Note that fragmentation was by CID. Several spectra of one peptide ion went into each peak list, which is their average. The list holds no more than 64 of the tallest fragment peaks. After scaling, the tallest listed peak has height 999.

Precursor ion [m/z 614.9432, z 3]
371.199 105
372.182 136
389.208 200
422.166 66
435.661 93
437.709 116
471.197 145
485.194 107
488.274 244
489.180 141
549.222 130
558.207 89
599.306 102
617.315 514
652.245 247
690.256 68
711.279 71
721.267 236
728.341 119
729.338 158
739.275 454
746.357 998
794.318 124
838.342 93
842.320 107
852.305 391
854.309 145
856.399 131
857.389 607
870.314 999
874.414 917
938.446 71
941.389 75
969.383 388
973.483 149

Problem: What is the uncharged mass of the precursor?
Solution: 1841.808 Da, obtained as 3 × (m/z − 1.00728).

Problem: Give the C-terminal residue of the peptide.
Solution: Lysine (K).

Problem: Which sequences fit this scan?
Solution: YGHMYSMVQEEVQNK (99%)

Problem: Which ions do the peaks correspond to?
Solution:
m/z 389.208: y_3
m/z 488.274: y_4
m/z 617.315: y_5
m/z 746.357: y_6
m/z 874.414: y_7
m/z 437.709: y_7++
m/z 973.483: y_8
m/z 489.180: b_4
m/z 652.245: b_5
m/z 739.275: b_6
m/z 870.314: b_7
m/z 435.661: b_7++
m/z 969.383: b_8
m/z 485.194: b_8++
m/z 549.222: b_9++
m/z 371.199: y_3-H2O
m/z 372.182: y_3-NH3
m/z 599.306: y_5-H2O
m/z 728.341: y_6-H2O
m/z 856.399: y_7-H2O
m/z 857.389: y_7-NH3
m/z 721.267: b_6-H2O
m/z 852.305: b_7-H2O
m/z 711.279: a_6
m/z 842.320: a_7
m/z 941.389: a_8

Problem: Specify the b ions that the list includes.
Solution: b4, b5, b6, b7, b8 and b9.

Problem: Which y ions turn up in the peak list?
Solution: y3, y4, y5, y6, y7 and y8.